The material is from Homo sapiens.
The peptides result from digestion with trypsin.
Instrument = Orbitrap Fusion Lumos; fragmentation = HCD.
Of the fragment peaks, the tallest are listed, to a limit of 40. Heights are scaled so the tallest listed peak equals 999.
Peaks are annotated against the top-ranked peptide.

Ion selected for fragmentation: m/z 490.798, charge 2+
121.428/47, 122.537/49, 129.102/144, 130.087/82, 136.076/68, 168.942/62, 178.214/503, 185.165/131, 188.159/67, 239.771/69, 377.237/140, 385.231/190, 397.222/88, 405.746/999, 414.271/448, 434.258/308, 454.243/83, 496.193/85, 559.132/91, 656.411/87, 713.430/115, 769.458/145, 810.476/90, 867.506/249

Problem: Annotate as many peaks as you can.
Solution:
  414.271 y4
  656.411 y5 +K(gg)
  713.430 y6 +G
  405.746 y7++ +P
  867.506 y8 +G
  434.258 y8++
  129.102 y1-H2O
  130.087 y1-NH3
  397.222 internal-PGK(gg)
  454.243 internal-GPGK(gg)

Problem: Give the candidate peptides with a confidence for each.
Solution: LGPGK(gg)PGLK, almost certain, 99%

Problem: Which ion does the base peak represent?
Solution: m/z 405.746 = y7++; the last 7 residues (PGKPGLK), charge 2+.

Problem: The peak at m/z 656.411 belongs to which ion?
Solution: The peak at m/z 656.411 belongs to y5, i.e. the last 5 residues (KPGLK), charge 1+.

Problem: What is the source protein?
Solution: Survival motor neuron protein (SMN1, Q16637), residues 205 to 213.

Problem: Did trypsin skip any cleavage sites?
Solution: No missed sites.